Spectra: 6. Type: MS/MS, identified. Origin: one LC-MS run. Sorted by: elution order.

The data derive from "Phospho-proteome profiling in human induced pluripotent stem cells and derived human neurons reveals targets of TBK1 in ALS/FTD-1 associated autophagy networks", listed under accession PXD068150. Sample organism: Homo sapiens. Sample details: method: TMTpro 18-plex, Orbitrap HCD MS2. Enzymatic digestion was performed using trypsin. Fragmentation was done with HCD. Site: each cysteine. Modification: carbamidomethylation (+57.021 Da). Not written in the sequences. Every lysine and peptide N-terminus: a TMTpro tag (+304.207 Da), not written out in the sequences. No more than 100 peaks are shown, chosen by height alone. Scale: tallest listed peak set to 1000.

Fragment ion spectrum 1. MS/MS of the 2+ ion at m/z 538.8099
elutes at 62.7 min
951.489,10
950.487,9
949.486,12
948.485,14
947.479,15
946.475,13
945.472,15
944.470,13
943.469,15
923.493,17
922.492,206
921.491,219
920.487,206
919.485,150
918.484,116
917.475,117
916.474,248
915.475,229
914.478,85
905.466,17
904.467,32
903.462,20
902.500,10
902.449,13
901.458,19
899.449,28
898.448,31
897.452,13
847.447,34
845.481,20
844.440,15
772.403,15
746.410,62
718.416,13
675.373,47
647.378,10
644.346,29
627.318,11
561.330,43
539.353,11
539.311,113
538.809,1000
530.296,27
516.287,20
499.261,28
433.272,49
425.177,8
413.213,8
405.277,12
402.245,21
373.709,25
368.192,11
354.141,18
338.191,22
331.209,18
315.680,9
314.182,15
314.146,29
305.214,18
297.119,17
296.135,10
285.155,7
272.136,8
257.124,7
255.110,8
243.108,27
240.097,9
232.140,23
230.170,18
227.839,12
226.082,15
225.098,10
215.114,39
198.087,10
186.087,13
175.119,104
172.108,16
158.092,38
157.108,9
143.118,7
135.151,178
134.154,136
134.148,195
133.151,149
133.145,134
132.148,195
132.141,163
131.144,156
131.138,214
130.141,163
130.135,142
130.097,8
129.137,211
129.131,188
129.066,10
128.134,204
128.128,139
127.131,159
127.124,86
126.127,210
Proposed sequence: QQNAVGR
Confidence: 99%
Peaks accounted for:
126.127 → reporter
127.124 → reporter
127.131 → reporter
128.128 → reporter
128.134 → reporter
129.131 → reporter
129.137 → reporter
130.135 → reporter
130.141 → reporter
131.138 → reporter
131.144 → reporter
132.141 → reporter
132.148 → reporter
133.145 → reporter
133.151 → reporter
134.148 → reporter
134.154 → reporter
135.151 → reporter
157.108 → y1-H2O
158.092 → y1-NH3
175.119 → y1
215.114 → y2-NH3
232.140 → y2
285.155 → int NAV
305.214 → cleaved tag
314.146 → int QNA
314.182 → y3-NH3
331.209 → y3
402.245 → y4
405.277 → a1
413.213 → int QNAV
433.272 → b1
499.261 → y5-NH3
516.287 → y5
530.296 → p-NH3++
538.809 → p++
539.311 → p++ M+1
561.330 → b2
627.318 → y6-NH3
644.346 → y6
647.378 → a3
675.373 → b3
718.416 → a4
746.410 → b4
845.481 → b5
902.500 → b6

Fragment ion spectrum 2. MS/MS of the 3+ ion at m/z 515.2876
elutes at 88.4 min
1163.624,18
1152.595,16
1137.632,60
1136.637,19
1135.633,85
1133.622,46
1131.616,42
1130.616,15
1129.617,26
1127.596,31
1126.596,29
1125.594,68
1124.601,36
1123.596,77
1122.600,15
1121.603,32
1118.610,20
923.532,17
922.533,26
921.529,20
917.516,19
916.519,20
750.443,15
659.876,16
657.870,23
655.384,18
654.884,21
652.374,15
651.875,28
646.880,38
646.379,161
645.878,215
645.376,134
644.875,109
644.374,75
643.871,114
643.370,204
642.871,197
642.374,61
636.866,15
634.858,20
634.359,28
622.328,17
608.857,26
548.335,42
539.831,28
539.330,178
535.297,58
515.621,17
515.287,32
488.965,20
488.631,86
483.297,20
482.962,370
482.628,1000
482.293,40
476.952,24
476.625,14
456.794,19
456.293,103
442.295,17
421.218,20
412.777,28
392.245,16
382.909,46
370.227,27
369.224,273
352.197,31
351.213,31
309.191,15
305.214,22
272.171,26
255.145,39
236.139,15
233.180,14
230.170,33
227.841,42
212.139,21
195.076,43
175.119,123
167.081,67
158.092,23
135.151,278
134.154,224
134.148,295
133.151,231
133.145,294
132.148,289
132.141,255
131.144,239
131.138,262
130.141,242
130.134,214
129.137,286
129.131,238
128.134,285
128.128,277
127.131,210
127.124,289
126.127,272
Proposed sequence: SKSPS[Phospho]PPR
Confidence: 98%
Peaks accounted for:
126.127 → reporter
127.124 → reporter
127.131 → reporter
128.128 → reporter
128.134 → reporter
129.131 → reporter
129.137 → reporter
130.134 → reporter
130.141 → reporter
131.138 → reporter
131.144 → reporter
132.141 → reporter
132.148 → reporter
133.145 → reporter
133.151 → reporter
134.148 → reporter
134.154 → reporter
135.151 → reporter
158.092 → y1-NH3
175.119 → y1
255.145 → y2-NH3
272.171 → y2
305.214 → cleaved tag
351.213 → y3-H2O
352.197 → y3-NH3
369.224 → y3
370.227 → y3 M+1
392.245 → b1
412.777 → b2++
456.293 → b3++
456.794 → b3++ M+1
482.628 → p-H3PO4+++
482.962 → p-H3PO4+++ M+1
483.297 → p-H3PO4+++ M+2
515.287 → p+++
515.621 → p+++ M+1
535.297 → y5-H3PO4
539.330 → b5-H3PO4++
539.831 → b5-H3PO4++ M+1
622.328 → y6-H3PO4

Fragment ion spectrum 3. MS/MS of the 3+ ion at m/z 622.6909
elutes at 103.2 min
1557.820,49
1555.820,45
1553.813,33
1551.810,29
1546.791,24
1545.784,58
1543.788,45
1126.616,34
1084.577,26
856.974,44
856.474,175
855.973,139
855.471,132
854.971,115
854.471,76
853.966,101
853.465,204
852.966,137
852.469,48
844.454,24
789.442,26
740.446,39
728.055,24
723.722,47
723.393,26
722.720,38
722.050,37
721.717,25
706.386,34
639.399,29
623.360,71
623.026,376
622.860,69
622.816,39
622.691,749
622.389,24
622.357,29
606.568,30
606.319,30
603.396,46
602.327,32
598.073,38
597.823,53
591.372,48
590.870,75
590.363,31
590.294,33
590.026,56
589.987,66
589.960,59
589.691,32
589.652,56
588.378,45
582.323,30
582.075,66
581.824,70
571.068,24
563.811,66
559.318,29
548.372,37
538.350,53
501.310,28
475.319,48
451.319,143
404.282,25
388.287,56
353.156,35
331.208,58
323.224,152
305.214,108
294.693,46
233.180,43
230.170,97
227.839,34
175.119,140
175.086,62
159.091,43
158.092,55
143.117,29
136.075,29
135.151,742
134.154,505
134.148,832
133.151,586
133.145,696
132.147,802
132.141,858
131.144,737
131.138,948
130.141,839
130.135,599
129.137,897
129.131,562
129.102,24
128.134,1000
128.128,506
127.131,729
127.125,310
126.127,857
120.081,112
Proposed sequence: RGPPGLEDTTSK
Confidence: 90%
Peaks accounted for:
126.127 → reporter
127.125 → reporter
127.131 → reporter
128.128 → reporter
128.134 → reporter
129.131 → reporter
129.137 → reporter
130.135 → reporter
130.141 → reporter
131.138 → reporter
131.144 → reporter
132.141 → reporter
132.147 → reporter
133.145 → reporter
133.151 → reporter
134.148 → reporter
134.154 → reporter
135.151 → reporter
305.214 → cleaved tag
451.319 → y1
501.310 → b2-NH3
538.350 → y2
563.811 → b8++
622.691 → p+++
623.026 → p+++ M+1
623.360 → p+++ M+2
639.399 → y3
740.446 → y4
855.471 → y5
1126.616 → b8

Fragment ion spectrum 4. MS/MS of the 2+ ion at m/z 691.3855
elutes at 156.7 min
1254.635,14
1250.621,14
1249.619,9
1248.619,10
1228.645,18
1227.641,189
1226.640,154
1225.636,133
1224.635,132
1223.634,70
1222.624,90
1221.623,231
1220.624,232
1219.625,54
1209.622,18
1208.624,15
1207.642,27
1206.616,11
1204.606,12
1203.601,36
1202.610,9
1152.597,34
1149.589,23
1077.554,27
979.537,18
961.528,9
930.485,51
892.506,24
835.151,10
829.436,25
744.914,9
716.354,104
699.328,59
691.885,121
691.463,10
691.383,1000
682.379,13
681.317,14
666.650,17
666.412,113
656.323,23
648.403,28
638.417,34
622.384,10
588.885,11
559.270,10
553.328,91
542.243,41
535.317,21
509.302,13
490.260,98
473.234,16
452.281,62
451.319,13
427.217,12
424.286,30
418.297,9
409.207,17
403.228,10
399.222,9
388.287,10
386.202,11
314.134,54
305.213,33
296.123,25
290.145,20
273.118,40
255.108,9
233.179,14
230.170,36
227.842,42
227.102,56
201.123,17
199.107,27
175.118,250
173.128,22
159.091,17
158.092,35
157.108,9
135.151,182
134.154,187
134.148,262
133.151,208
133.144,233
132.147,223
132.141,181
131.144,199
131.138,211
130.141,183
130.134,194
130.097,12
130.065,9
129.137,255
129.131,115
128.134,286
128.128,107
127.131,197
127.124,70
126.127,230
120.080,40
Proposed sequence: FTIPESLDR
Confidence: 99%
Peaks accounted for:
120.080 → imm F
126.127 → reporter
127.124 → reporter
127.131 → reporter
128.128 → reporter
128.134 → reporter
129.131 → reporter
129.137 → reporter
130.134 → reporter
130.141 → reporter
131.138 → reporter
131.144 → reporter
132.141 → reporter
132.147 → reporter
133.144 → reporter
133.151 → reporter
134.148 → reporter
134.154 → reporter
135.151 → reporter
157.108 → y1-H2O
158.092 → y1-NH3
175.118 → y1
273.118 → y2-NH3
290.145 → y2
296.123 → int PES-H2O
305.213 → cleaved tag
314.134 → int PES
386.202 → y3-NH3
403.228 → y3
424.286 → a1
427.217 → int IPES
452.281 → b1
473.234 → y4-NH3
490.260 → y4
535.317 → b2-H2O
542.243 → int PESLD
553.328 → b2
638.417 → a3
648.403 → b3-H2O
666.412 → b3
682.379 → p-H2O++
691.383 → p++
691.885 → p++ M+1
699.328 → y6-NH3
716.354 → y6
829.436 → y7
892.506 → b5
930.485 → y8
961.528 → b6-H2O
979.537 → b6
1207.642 → b8

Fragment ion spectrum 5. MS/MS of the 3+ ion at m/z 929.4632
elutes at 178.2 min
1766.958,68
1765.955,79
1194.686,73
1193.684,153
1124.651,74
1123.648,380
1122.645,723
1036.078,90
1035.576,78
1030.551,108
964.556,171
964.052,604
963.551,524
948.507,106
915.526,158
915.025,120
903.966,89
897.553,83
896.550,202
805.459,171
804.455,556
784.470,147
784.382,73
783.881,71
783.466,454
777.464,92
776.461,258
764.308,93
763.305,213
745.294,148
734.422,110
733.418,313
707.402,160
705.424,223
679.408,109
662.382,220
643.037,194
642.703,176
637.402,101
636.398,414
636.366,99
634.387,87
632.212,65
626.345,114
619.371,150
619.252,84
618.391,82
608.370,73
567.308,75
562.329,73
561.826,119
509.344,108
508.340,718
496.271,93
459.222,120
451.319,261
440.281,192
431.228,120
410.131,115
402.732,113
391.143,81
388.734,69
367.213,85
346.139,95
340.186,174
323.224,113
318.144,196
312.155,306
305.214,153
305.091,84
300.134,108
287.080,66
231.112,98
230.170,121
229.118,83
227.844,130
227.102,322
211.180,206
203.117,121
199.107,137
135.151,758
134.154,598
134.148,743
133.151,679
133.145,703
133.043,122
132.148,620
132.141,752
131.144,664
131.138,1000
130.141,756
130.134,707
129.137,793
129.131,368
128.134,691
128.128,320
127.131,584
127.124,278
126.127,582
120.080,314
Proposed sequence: LDTFCGS[Phospho]PPYAAPELFQGK
Confidence: 90%
Could also be: LDT[Phospho]FCGSPPYAAPELFQGK, probability 10%
Too few site-determining ions to place the modification firmly.
Peaks accounted for for the first candidate:
120.080 → imm F
126.127 → reporter
127.124 → reporter
127.131 → reporter
128.128 → reporter
128.134 → reporter
129.131 → reporter
129.137 → reporter
130.134 → reporter
130.141 → reporter
131.138 → reporter
131.144 → reporter
132.141 → reporter
132.148 → reporter
133.043 → imm C(cam)
133.145 → reporter
133.151 → reporter
134.148 → reporter
134.154 → reporter
135.151 → reporter
305.214 → cleaved tag
340.186 → int PEL
451.319 → y1
508.340 → y2
509.344 → y2 M+1
561.826 → y7++
562.329 → y7++ M+1
618.391 → y3-H2O
619.371 → y3-NH3
636.398 → y3
637.402 → y3 M+1
783.466 → y4
784.470 → y4 M+1
896.550 → y5
897.553 → y5 M+1
1122.645 → y7
1123.648 → y7 M+1
1124.651 → y7 M+2
1193.684 → y8
1194.686 → y8 M+1

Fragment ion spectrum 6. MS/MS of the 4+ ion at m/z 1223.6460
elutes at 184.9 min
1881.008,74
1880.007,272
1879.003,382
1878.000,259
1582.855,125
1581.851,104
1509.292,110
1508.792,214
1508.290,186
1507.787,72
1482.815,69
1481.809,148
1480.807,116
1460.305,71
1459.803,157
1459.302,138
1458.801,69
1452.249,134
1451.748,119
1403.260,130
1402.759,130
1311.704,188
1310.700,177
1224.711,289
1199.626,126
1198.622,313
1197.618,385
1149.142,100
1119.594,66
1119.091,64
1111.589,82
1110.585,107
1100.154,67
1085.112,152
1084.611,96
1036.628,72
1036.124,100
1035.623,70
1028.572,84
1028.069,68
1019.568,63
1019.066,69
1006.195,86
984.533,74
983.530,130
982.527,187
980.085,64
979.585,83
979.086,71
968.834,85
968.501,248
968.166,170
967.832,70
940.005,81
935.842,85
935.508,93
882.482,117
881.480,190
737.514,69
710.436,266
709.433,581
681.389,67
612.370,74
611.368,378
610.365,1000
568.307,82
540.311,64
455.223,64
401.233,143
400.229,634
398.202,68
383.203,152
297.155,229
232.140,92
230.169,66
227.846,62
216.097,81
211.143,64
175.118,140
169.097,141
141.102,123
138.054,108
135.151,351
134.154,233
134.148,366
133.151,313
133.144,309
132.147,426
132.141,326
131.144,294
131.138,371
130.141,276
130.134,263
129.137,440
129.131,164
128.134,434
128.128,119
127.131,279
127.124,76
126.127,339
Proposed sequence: KKS[Phospho]M[Oxidation]EELTVIQCTSQELPAQTGLLSQTGDVPLPAGR
Confidence: 95%
Peaks accounted for:
126.127 → reporter
127.124 → reporter
127.131 → reporter
128.128 → reporter
128.134 → reporter
129.131 → reporter
129.137 → reporter
130.134 → reporter
130.141 → reporter
131.138 → reporter
131.144 → reporter
132.141 → reporter
132.147 → reporter
133.144 → reporter
133.151 → reporter
134.148 → reporter
134.154 → reporter
135.151 → reporter
141.102 → int PA-CO
169.097 → int PA
175.118 → y1
211.143 → int LP
216.097 → int SQ
232.140 → y2
297.155 → int PAQ
383.203 → y4-NH3
398.202 → int PAQT
400.229 → y4
401.233 → y4 M+1
455.223 → int PAQTG
568.307 → int PAQTGL
610.365 → y6
611.368 → y6 M+1
612.370 → y6 M+2
709.433 → y7
710.436 → y7 M+1
737.514 → b1
881.480 → y9
882.482 → y9 M+1
967.832 → b16+++
968.166 → b16+++ M+1
968.501 → b16+++ M+2
968.834 → b16+++ M+3
979.086 → b9-H3PO4++
979.585 → b9-H3PO4++ M+1
980.085 → b9-H3PO4++ M+2
982.527 → y10
983.530 → y10 M+1
984.533 → y10 M+2
1019.066 → b9-H2O++
1019.568 → b9-H2O++ M+1
1028.069 → b9++
1028.572 → b9++ M+1
1035.623 → b10-H3PO4++
1036.124 → b10-H3PO4++ M+1
1036.628 → b10-H3PO4++ M+2
1084.611 → b10++
1085.112 → b10++ M+1
1110.585 → y11
1111.589 → y11 M+1
1197.618 → y12
1198.622 → y12 M+1
1199.626 → y12 M+2
1310.700 → y13
1311.704 → y13 M+1
1458.801 → b17-H3PO4++
1459.302 → b17-H3PO4++ M+1
1459.803 → b17-H3PO4++ M+2
1460.305 → b17-H3PO4++ M+3
1480.807 → y15
1481.809 → y15 M+1
1482.815 → y15 M+2
1507.787 → b17++
1508.290 → b17++ M+1
1508.792 → b17++ M+2
1509.292 → b17++ M+3
1581.851 → y16
1582.855 → y16 M+1
1878.000 → y19
1879.003 → y19 M+1
1880.007 → y19 M+2
1881.008 → y19 M+3